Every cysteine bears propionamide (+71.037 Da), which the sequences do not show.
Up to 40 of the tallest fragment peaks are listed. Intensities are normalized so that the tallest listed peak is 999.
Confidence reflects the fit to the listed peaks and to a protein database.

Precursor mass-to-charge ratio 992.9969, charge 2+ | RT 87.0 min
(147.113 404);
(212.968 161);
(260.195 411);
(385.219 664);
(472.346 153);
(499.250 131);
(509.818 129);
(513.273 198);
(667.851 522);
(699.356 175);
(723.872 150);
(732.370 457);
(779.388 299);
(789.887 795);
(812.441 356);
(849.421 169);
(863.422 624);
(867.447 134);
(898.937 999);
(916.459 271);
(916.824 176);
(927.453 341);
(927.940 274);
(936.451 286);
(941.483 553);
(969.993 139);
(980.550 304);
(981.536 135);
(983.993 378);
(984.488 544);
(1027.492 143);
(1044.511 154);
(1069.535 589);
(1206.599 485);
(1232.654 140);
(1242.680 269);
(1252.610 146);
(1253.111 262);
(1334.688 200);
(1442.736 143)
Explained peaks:
779.39	y7+
916.46	y8+ +H
1044.51	y9+ +Q
385.22	b3+ +RLD
513.27	b4+ +Q
699.36	b5+ +W
812.44	b6+ +L
941.48	b7+ +E
1069.54	b8+ +Q
1206.60	b9+ +H
1334.69	b10+ +K
667.85	b10++
732.37	b11++ +E
789.89	b12++ +D
863.42	b13++ +F
898.94	b14++ +A
927.45	b15++ +G
1027.49	y9-NH3+
983.99	precursor-H2O++
984.49	precursor-NH3++
Matches:
* RLDQWLEQHKEDFAGL [99%]
Modified residues: none; Molecular formula: C89H133N25O27; Monoisotopic mass: 1983.9803 Da; Precursor mass error: -0.5 ppm; Matched intensity: 68%; Cleavages seen: 13 of 15; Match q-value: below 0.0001; Taxon: Bos taurus

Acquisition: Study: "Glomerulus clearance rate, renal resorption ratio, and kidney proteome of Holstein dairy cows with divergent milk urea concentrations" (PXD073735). Species sampled: Bos taurus. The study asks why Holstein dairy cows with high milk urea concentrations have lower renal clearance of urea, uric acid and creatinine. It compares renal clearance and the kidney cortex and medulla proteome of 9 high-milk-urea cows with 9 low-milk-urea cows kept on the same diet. The sample: strain: German Holstein; material: kidney cortex and medulla; medium: total mixed ration, 15% crude protein. Protease for the digest: trypsin. For these measurements the instrument was Q Exactive HF.